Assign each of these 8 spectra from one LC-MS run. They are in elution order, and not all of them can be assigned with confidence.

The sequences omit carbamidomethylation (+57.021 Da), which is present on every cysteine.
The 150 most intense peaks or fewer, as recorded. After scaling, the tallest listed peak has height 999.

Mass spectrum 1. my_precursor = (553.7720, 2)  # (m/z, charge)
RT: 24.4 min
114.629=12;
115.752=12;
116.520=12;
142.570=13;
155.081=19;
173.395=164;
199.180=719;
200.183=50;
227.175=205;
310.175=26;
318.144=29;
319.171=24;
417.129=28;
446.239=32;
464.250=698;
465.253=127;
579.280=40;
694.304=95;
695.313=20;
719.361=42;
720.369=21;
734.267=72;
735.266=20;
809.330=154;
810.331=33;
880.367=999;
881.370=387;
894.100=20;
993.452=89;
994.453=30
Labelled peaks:
880.367: y8
199.180: a2
464.250: y4
881.370: y8 iso1
227.175: b2
809.330: y7
465.253: y4 iso1
694.304: y6
993.452: y9
200.183: a2 iso1
579.280: y5
810.331: y7 iso1
446.239: y4-H2O
994.453: y9 iso1
318.144: internal-PGY
310.175: y2
695.313: y6 iso1
155.081: internal-PG
Sequence: LIADDDPGYK
Match probability: 0.99
Molecular formula: C49H75N11O18
Precursor neutral mass: 1105.529 Da
Peptide ends: one end was not made by the enzyme

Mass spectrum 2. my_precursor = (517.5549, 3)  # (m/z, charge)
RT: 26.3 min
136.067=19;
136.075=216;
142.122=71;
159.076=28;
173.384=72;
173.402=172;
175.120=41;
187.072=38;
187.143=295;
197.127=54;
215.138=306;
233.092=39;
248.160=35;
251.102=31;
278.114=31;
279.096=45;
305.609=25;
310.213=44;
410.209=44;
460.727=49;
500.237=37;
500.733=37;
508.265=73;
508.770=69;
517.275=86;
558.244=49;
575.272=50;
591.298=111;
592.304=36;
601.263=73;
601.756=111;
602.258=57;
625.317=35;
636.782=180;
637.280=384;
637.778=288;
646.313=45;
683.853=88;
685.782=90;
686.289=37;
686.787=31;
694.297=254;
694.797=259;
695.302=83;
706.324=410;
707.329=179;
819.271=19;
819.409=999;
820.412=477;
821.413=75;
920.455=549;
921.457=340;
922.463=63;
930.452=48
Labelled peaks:
637.280: y10^2+
637.778: y10^2+ iso1
694.797: y11^2+ iso1
694.297: y11^2+
136.075: imm(Y)
601.756: y9^2+
685.782: y11-NH3^2+
695.302: y11^2+ iso2
602.258: y9^2+ iso1
558.244: y8^2+
175.120: y1
686.289: y11-NH3^2+ iso1
500.733: y7^2+
686.787: y11-NH3^2+ iso2
278.114: b2
Sequence: YNASDDQ[Deamidated]YFRDR
Match probability: 0.85
Molecular formula: C66H91N19O25
Precursor neutral mass: 1549.643 Da

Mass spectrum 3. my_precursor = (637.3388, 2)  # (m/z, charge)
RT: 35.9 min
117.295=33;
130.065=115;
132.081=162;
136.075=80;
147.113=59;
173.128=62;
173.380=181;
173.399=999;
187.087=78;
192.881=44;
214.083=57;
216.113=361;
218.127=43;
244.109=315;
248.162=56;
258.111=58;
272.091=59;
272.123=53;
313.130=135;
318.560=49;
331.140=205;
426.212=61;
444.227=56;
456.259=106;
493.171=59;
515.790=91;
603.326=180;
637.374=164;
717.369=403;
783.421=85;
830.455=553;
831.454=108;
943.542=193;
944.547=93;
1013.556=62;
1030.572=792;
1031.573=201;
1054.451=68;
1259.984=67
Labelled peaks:
1030.572: y9
830.455: y7
717.369: y6
216.113: a2
244.109: b2
331.140: b3
1031.573: y9 iso1
943.542: y8
603.326: y5
313.130: b3-H2O
831.454: y7 iso1
456.259: y4
944.547: y8 iso1
515.790: y9^2+
1013.556: y9-NH3
426.212: b4-H2O
147.113: y1
444.227: b4
248.162: y2
Sequence: GWSLINFHATK
Match probability: 0.99
Molecular formula: C60H88N16O15
Precursor neutral mass: 1272.663 Da
Peptide ends: one end was not made by the enzyme

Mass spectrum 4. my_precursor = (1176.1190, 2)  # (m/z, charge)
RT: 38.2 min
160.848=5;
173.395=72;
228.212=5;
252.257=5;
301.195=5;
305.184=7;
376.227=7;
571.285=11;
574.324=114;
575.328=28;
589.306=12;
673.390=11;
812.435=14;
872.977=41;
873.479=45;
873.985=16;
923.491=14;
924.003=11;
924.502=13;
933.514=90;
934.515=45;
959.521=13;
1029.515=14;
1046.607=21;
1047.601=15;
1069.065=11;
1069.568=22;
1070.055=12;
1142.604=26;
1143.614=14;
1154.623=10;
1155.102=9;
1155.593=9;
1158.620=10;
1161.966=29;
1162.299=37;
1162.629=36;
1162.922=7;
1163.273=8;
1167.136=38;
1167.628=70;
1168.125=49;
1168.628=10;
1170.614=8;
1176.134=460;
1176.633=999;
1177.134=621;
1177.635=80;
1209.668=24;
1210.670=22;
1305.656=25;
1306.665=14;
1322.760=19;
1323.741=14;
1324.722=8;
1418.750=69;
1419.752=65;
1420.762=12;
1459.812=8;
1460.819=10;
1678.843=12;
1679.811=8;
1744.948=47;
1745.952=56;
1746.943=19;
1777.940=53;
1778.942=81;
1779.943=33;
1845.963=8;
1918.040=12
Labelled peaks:
1176.633: parent^2+ iso1
1177.134: parent^2+ iso2
1176.134: parent^2+
574.324: y6
933.514: y9
1778.942: b16 iso1
1177.635: parent^2+ iso3
1167.628: parent-NH3^2+
1418.750: b13
1419.752: b13 iso1
1745.952: y16 iso1
1777.940: b16
1168.125: parent-NH3^2+ iso1
1744.948: y16
873.479: y16^2+ iso1
934.515: y9 iso1
872.977: y16^2+
1167.136: parent-H2O^2+
1779.943: b16 iso2
575.328: y6 iso1
1142.604: b11
1305.656: b12
1209.668: y11
1210.670: y11 iso1
1069.568: y20^2+ iso1
1046.607: y10
1322.760: y12
1746.943: y16 iso2
873.985: y16^2+ iso2
1047.601: y10 iso1
1029.515: b10
1306.665: b12 iso1
923.491: y17^2+
1143.614: b11 iso1
1420.762: b13 iso2
1678.843: b15
589.306: b6-H2O
1069.065: y20^2+
673.390: y7
1168.628: parent-NH3^2+ iso2
1460.819: y13 iso1
1845.963: y17
1459.812: y13
376.227: y4
305.184: y3
Sequence: TLGYATPSTHLYLPYVPTAGTK
Match probability: 0.99
Molecular formula: C110H167N25O32
Precursor neutral mass: 2350.223 Da
Peptide ends: one end was not made by the enzyme

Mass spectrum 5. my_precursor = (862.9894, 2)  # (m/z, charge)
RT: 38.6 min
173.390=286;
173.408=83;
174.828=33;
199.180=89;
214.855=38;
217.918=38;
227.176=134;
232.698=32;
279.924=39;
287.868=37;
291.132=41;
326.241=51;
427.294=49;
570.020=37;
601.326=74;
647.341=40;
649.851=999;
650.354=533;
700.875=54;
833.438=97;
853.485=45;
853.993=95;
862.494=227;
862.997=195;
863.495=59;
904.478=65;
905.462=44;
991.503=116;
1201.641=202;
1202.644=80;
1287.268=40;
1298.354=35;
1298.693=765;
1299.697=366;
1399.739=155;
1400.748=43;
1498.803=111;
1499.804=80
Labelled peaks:
649.851: y13^2+
1298.693: y13
650.354: y13^2+ iso1
1299.697: y13 iso1
1201.641: y12
862.997: parent^2+
1399.739: y14
227.176: b2
991.503: y10
1498.803: y15
833.438: y8
853.993: parent-H2O^2+
199.180: a2
1499.804: y15 iso1
1202.644: y12 iso1
601.326: y12^2+
904.478: y9
863.495: parent^2+ iso1
326.241: b3
427.294: b4
1400.748: y14 iso1
Sequence: IIVTPPLSAGCLAGVTR
Match probability: 0.90
Molecular formula: C76H133N21O22S
Precursor neutral mass: 1723.964 Da
Peptide ends: one end was not made by the enzyme

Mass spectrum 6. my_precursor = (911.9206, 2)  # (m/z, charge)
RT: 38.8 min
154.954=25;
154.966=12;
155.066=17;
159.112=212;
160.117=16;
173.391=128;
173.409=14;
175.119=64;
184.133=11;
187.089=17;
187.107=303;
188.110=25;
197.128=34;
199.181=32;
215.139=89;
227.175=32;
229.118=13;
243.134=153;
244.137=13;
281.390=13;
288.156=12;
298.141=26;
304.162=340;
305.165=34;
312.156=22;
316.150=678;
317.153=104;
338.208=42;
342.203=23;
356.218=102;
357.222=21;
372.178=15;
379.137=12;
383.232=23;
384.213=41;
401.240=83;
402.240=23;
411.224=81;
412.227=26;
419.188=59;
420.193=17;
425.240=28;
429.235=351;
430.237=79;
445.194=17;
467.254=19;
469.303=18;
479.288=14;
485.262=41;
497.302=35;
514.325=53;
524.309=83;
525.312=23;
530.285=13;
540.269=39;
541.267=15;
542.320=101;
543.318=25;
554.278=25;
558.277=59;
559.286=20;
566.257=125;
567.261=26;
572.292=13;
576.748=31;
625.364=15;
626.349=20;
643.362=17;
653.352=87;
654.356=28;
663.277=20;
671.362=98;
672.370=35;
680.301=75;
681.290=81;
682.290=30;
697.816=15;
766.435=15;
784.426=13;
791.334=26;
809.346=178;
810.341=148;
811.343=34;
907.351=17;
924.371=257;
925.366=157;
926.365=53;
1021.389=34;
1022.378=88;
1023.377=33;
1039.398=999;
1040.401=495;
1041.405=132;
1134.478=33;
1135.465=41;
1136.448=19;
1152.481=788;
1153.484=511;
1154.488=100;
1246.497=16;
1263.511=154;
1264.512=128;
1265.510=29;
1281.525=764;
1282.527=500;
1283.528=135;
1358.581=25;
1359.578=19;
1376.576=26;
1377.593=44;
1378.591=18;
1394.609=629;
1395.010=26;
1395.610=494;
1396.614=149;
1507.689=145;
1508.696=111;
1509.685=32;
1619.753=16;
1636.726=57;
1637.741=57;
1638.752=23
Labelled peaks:
1039.398: y8
1152.481: y9
1281.525: y10
316.150: b3
1394.609: y11
1153.484: y9 iso1
1282.527: y10 iso1
1040.401: y8 iso1
1395.610: y11 iso1
429.235: b4
304.162: y2
187.107: b2
924.371: y7
159.112: a2
809.346: y6
925.366: y7 iso1
1263.511: y10-H2O
243.134: internal-EI
1396.614: y11 iso2
1507.689: y12
1283.528: y10 iso2
1041.405: y8 iso2
1264.512: y10-H2O iso1
566.257: y4
1508.696: y12 iso1
317.153: b3 iso1
356.218: internal-EIL
542.320: b5
1154.488: y9 iso2
671.362: b6
215.139: internal-EI-CO
1022.378: y8-NH3
653.352: b6-H2O
401.240: a4
524.309: b5-H2O
411.224: b4-H2O
430.237: b4 iso1
680.301: y5
175.119: y1
419.188: y3
1637.741: y13 iso1
1636.726: y13
926.365: y7 iso2
514.325: a5
1377.593: y11-NH3
338.208: internal-EIL-H2O
1135.465: y9-NH3
485.262: internal-EILE
672.370: b6 iso1
1021.389: y8-H2O
305.165: y2 iso1
1134.478: y9-H2O
1023.377: y8-NH3 iso1
227.175: internal-IL
199.181: internal-IL-CO
576.748: y9^2+
1265.510: y10-H2O iso2
654.356: b6-H2O iso1
412.227: b4-H2O iso1
791.334: y6-H2O
298.141: b3-H2O
567.261: y4 iso1
188.110: b2 iso1
543.318: b5 iso1
342.203: internal-VEI
402.240: a4 iso1
525.312: b5-H2O iso1
1638.752: y13 iso2
357.222: internal-EIL iso1
663.277: y5-NH3
469.303: internal-ILEL
1378.591: y11-NH3 iso1
643.362: a6
420.193: y3 iso1
907.351: y7-NH3
160.117: a2 iso1
766.435: b7-H2O
244.137: internal-EI iso1
229.118: internal-VE
288.156: a3
Sequence: SVEILELN[Deamidated]DQ[Deamidated]NFDER
Match probability: 0.80
Alternatives: SVEILELN[Deamidated]DQN[Deamidated]FDER 0.15
Precursor neutral mass: 1821.827 Da

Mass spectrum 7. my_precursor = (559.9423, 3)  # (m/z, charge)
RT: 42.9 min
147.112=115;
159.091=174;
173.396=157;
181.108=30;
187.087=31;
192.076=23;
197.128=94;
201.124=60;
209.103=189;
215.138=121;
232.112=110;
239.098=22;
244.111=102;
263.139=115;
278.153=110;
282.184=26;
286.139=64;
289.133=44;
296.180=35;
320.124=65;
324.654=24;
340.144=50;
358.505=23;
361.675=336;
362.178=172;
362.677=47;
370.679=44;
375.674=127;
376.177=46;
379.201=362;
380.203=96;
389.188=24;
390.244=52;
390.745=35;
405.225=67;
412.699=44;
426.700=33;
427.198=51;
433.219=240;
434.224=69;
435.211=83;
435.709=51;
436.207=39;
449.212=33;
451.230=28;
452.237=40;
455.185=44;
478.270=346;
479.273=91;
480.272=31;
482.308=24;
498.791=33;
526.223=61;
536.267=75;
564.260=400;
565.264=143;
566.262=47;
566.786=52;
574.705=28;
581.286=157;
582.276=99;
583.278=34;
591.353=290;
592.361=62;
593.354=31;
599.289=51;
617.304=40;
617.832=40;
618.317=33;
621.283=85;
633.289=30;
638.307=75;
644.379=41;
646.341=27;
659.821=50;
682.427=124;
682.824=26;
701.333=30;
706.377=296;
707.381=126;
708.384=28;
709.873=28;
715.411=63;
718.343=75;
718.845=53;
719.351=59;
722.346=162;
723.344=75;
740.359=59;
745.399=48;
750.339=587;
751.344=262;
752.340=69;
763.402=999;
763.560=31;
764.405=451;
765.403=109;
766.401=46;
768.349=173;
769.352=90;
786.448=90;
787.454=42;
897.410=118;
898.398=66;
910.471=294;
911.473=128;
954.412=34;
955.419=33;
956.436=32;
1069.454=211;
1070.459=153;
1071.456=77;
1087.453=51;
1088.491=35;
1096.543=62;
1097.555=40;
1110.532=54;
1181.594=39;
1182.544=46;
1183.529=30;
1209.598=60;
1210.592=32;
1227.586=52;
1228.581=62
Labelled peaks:
763.402: y7
750.339: b6-H2O
764.405: y7 iso1
564.260: b5-H2O
379.201: y3
478.270: y4
706.377: y6
910.471: y8
591.353: y5
751.344: b6-H2O iso1
433.219: b4-H2O
1069.454: b9-H2O
209.103: internal-AH
159.091: imm(W)
768.349: b6
1070.459: b9-H2O iso1
565.264: b5-H2O iso1
911.473: y8 iso1
375.674: b6-H2O^2+
707.381: y6 iso1
215.138: a2
897.410: b7-H2O
147.112: y1
278.153: y2
765.403: y7 iso2
582.276: b5
380.203: y3 iso1
479.273: y4 iso1
769.352: b6 iso1
1071.456: b9-H2O iso2
718.343: y12^2+
434.224: b4-H2O iso1
752.340: b6-H2O iso2
320.124: internal-FGD
286.139: internal-GDL
1096.543: y9
1228.581: y10 iso1
592.361: y5 iso1
526.223: internal-AHMW
201.124: internal-VT
740.359: a6
719.351: y12^2+ iso2
718.845: y12^2+ iso1
1227.586: y10
1087.453: b9
340.144: internal-AHM
745.399: y7-H2O
566.262: b5-H2O iso2
766.401: y7 iso3
376.177: b6-H2O^2+ iso1
1182.544: b10-H2O
455.185: internal-HMW
1097.555: y9 iso1
296.180: y5^2+
583.278: b5 iso1
449.212: b7-H2O^2+
480.272: y4 iso2
181.108: internal-AH-CO
708.384: y6 iso2
451.230: b4
682.824: y11^2+
Sequence: EIAHMWFGDLVTMK
Match probability: 0.99
Molecular formula: C77H116N18O20S2
Precursor neutral mass: 1676.805 Da
Peptide ends: one end was not made by the enzyme

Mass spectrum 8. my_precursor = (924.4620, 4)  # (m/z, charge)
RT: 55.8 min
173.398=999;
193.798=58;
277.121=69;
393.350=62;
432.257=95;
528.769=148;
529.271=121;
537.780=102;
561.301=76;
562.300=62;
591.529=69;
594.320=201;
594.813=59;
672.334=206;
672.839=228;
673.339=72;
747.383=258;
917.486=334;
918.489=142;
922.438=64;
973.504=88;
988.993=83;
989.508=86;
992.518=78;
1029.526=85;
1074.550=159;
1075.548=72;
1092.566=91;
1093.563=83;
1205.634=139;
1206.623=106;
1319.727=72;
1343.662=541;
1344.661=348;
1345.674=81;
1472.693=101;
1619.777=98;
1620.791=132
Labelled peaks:
1343.662: y12
1344.661: y12 iso1
917.486: y8
747.383: y6
672.839: y12^2+ iso1
672.334: y12^2+
594.320: b10-H2O^2+
1074.550: b9-H2O
918.489: y8 iso1
1205.634: b10
1620.791: y14 iso1
537.780: b9-H2O^2+
1472.693: y13
1619.777: y14
432.257: y4
1092.566: b9
973.504: b8-H2O
1029.526: b18-H2O^2+
1093.563: b9 iso1
988.993: b17^2+
1345.674: y12 iso2
561.301: y5
1075.548: b9-H2O iso1
673.339: y12^2+ iso2
277.121: internal-FE
594.813: b10-NH3^2+
Sequence: RLFNMVETTILDGTQWAVFEPN[Deamidated]DVGLWEGVTR
Match probability: 0.85
Molecular formula: C167H252N42O51S
Precursor neutral mass: 3693.819 Da

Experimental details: The sample analysed here came from Ferrimicrobium acidiphilum DSM 19497. Sample conditions: run type: fraction series; strain: DSM 19497; material: cells; fraction: basic reverse phase fraction 03. Digestion: trypsin. Fragmentation by HCD; spectra measured on Orbitrap Fusion.